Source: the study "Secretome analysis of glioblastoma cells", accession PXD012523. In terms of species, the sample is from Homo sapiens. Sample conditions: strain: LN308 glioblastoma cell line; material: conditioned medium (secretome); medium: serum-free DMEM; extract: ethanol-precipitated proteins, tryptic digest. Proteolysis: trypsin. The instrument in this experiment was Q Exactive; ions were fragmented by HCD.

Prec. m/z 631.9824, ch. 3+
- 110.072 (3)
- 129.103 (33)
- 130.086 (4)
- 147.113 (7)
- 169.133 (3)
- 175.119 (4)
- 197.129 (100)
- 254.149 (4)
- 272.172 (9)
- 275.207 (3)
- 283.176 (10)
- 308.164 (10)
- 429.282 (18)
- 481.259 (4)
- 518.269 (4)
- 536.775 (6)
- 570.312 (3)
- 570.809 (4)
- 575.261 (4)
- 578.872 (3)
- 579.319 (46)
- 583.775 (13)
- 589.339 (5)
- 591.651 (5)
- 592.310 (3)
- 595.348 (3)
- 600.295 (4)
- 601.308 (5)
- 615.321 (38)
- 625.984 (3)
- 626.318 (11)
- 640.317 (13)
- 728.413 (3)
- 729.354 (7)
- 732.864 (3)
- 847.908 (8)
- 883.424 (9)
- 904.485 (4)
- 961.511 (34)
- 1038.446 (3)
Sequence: KATEGQGSEQKIPGATNR with a sodium ion in place of a proton (+21.982 Da) (unlocalised) (confidence 0.90)
Protein's organism: Bos taurus | Observed mass: 1892.925 Da
Ions assigned:
- 110.072 (3) [?]
- 129.103 (33) [?]
- 130.086 (4) [?]
- 147.113 (7) [?]
- 169.133 (3) [?]
- 175.119 (4) [y1]
- 197.129 (100) [?]
- 254.149 (4) [?]
- 272.172 (9) [?]
- 275.207 (3) [?]
- 283.176 (10) [b3-H2O]
- 308.164 (10) [?]
- 429.282 (18) [?]
- 481.259 (4) [?]
- 518.269 (4) [y5]
- 536.775 (6) [?]
- 570.312 (3) [?]
- 570.809 (4) [?]
- 575.261 (4) [b11-NH3^2]
- 578.872 (3) [?]
- 579.319 (46) [?]
- 583.775 (13) [b11^2]
- 589.339 (5) [?]
- 591.651 (5) [?]
- 592.310 (3) [?]
- 595.348 (3) [?]
- 600.295 (4) [?]
- 601.308 (5) [?]
- 615.321 (38) [?]
- 625.984 (3) [parent-H2O^3]
- 626.318 (11) [?]
- 640.317 (13) [b12^2]
- 728.413 (3) [y7]
- 729.354 (7) [?]
- 732.864 (3) [y14^2]
- 847.908 (8) [y16^2]
- 883.424 (9) [y17^2]
- 904.485 (4) [?]
- 961.511 (34) [?]
- 1038.446 (3) [b10]